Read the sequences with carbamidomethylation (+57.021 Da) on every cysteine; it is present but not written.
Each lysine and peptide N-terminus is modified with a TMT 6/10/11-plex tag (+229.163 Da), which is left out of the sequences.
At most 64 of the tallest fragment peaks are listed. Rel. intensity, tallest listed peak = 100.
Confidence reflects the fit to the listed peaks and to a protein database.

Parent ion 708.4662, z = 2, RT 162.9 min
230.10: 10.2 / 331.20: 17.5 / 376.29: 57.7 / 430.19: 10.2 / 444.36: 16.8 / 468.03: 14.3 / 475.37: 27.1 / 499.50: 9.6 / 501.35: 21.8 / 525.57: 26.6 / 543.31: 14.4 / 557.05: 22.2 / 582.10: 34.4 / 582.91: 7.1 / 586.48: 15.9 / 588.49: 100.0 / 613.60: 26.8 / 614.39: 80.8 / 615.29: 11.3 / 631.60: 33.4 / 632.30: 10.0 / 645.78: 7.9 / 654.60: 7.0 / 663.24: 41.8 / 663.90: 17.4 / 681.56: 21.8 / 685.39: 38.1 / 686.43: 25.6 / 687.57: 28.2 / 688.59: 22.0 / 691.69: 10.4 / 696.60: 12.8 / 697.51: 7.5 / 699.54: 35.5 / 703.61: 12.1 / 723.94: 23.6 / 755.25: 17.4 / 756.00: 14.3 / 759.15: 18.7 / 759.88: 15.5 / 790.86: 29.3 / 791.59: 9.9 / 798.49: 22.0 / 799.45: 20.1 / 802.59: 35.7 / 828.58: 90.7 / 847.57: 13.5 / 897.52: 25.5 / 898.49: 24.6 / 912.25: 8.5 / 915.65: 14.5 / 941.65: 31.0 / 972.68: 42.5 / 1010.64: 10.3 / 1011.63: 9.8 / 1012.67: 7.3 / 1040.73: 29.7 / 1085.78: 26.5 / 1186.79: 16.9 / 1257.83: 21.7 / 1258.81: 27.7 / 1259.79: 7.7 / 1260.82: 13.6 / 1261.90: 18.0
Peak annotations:
m/z 376.29: y1
m/z 475.37: y2
m/z 588.49: y3
m/z 703.61: y4
m/z 802.59: y5
m/z 915.65: y6
m/z 972.68: y7
m/z 1085.78: y8
m/z 331.20: b1
m/z 444.36: b2
m/z 501.35: b3
m/z 614.39: b4
m/z 828.58: b6
m/z 941.65: b7
m/z 1040.73: b8
m/z 586.48: a4
m/z 699.54: prec-H2O++
m/z 615.29: b4 iso1
Candidates:
1. TLGLVDIVK (firm, 99%)
Chemical formula: C60[13C]8H120N12[15N]2O17; Monoisotopic mass: 1414.9165 Da; Matched intensity: 44%; Bond coverage: 8 of 8; Taxon: Homo sapiens; Precursor neutral mass: 1414.918 Da; Peptide ends: one end was not made by the enzyme

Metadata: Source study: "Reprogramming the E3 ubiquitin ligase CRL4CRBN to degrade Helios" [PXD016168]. Derived from Homo sapiens. Recorded for this sample: run type: fraction series; strain: Jurkat; material: cells; health: T-cell acute lymphoblastic leukemia cell line; time: 4 hours; tmt channels: vehicle (DMSO) x3, ALV1 1 µM, ALV2 1 µM; fraction: 22. Digestion of the proteins employed trypsin. Spectra were acquired by CID fragmentation; the instrument was Orbitrap Fusion Lumos. Fragment tolerance: 0.5 m/z.